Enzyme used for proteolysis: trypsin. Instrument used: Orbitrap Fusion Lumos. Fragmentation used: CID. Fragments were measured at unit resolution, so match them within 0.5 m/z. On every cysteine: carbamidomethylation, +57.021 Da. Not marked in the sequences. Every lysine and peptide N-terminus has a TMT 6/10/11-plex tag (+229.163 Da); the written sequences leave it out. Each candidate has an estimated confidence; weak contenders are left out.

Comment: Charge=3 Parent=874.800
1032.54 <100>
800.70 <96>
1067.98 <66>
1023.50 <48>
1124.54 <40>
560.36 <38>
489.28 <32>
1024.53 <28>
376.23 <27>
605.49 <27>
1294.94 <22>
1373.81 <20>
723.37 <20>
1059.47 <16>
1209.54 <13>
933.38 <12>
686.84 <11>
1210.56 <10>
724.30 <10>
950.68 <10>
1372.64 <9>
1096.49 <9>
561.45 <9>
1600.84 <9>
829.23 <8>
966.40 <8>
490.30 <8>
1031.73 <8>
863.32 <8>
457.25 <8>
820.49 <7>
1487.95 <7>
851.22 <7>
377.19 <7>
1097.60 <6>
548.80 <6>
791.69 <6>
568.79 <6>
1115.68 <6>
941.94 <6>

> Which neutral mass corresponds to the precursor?
The expression (m/z − 1.00728) × 3 evaluates to 2621.378 Da.

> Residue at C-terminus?
K = lysine.

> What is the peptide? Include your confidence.
NLPSYEYLYNLGDQYALK 99%

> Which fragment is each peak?
376.23,y1
489.28,y2
560.36,y3
723.37,y4
966.40,y6
1023.50,y7
568.79,y8^2
457.25,b2
933.38,b6
1096.49,b7
548.80,b7^2
1209.54,b8
605.49,b8^2
1372.64,b9
686.84,b9^2
800.70,b11^2
829.23,b12^2
950.68,b14^2
1067.98,b16^2
1124.54,b17^2
377.19,y1 M+1
490.30,y2 M+1
561.45,y3 M+1
724.30,y4 M+1
1024.53,y7 M+1
1097.60,b7 M+1
1210.56,b8 M+1

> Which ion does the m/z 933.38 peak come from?
What appears at m/z 933.38 is b6, namely the first 6 residues (NLPSYE), charge 1+.

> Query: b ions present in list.
b2, b6, b7, b8, b9, b11, b12, b14, b16 and b17.

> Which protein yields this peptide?
Dolichyl-diphosphooligosaccharide--protein glycosyltransferase subunit 1 (Rpn1, Q91YQ5), residues 336 to 353.